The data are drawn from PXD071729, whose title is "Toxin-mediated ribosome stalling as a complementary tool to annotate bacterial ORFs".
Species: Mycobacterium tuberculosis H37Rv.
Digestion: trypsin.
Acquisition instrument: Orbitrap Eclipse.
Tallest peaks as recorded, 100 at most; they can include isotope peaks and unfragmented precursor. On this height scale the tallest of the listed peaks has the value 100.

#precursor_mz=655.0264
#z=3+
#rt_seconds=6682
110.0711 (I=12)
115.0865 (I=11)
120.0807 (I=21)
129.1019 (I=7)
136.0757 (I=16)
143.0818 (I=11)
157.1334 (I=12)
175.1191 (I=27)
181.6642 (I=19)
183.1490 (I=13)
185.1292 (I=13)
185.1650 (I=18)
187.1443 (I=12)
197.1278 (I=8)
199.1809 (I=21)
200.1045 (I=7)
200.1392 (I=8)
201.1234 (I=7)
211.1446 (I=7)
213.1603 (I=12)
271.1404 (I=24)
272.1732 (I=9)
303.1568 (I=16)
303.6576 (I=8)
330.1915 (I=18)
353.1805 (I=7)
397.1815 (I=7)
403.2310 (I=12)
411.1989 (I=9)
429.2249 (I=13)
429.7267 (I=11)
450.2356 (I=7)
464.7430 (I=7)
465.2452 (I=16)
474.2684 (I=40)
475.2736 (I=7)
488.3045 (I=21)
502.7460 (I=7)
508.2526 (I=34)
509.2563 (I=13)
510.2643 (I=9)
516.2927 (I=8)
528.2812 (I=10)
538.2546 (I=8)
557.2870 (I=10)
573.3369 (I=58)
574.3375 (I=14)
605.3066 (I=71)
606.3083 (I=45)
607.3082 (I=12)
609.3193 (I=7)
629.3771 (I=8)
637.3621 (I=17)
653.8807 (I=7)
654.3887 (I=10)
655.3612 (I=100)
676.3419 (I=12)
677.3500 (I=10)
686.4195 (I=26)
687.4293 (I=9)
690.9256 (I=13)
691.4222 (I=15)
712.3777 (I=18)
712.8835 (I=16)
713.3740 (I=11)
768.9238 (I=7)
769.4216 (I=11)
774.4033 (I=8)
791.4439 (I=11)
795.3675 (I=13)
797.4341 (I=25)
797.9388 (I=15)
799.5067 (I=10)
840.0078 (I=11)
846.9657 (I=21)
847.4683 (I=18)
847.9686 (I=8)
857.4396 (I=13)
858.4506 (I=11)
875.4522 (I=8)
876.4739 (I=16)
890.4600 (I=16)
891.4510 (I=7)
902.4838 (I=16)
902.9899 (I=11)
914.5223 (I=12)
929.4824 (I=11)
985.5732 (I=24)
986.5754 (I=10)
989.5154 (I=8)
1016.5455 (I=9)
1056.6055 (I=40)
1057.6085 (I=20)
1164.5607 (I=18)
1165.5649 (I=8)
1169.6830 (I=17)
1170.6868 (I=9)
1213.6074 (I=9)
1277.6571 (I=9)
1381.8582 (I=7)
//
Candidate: AAQVGTEHLAADLLVALDR
Confidence: 99%
Mods: none; Theoretical neutral mass: 1962.0534 Da; From protein: Low molecular weight protein-tyrosine phosphatase A (ptpA, P9WIA1); Protein positions: 73-91; Species: Mycobacterium tuberculosis
Peak labels: imm(H) = 110.07 | a2 = 115.09 | b2 = 143.08 | y1 = 175.12 | b3 = 271.14 | b4-NH3 = 353.18 | y3 = 403.23 | y4 = 474.27 | y4 isotope = 475.27 | b6 = 528.28 | y5 = 573.34 | y5 isotope = 574.34 | y6 = 686.42 | y6 isotope = 687.43 | y14^2 = 768.92 | y14^2 isotope = 769.42 | y15^2 = 797.43 | y15^2 isotope = 797.94 | y7 = 799.51 | y16^2 = 846.97 | y16^2 isotope = 847.47 | y16^2 2nd isotope = 847.97 | y17-NH3^2 = 902.48 | y17-NH3^2 isotope = 902.99 | y8 = 914.52 | y9 = 985.57 | y9 isotope = 986.58 | y10 = 1056.61 | y10 isotope = 1057.61 | b12 = 1164.56 | b12 isotope = 1165.56 | y11 = 1169.68 | y11 isotope = 1170.69 | b13 = 1277.66